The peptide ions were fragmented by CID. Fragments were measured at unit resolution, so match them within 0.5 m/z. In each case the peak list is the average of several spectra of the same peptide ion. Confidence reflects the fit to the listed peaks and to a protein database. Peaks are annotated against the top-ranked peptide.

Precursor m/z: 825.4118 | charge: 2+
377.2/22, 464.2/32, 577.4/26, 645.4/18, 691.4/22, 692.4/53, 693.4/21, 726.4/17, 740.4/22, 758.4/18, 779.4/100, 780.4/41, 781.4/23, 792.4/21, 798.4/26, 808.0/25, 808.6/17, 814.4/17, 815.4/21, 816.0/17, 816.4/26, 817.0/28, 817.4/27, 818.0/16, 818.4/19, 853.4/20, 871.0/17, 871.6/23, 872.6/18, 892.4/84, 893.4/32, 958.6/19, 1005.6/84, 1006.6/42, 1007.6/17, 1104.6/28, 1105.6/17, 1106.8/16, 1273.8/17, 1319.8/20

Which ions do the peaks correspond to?
377.2: y3, 464.2: y4, 577.4: y5, 692.4: y6, 779.4: y7, 892.4: y8, 1005.6: y9, 1104.6: y10, 1319.8: y12, 645.4: b7, 758.4: b8, 871.6: b9, 958.6: b10, 1273.8: b13, 740.4: b8-H2O, 816.4: parent-H2O(2+), 693.4: y6+i, 780.4: y7+i, 893.4: y8+i, 1006.6: y9+i, 1105.6: y10+i

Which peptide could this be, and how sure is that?
AMGASQVIISDLSSDR
Match probability: 0.99
Alternatives: none in contention

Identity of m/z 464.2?
For m/z 464.2, the assignment is y4: the last 4 residues (SSDR), charge 1+.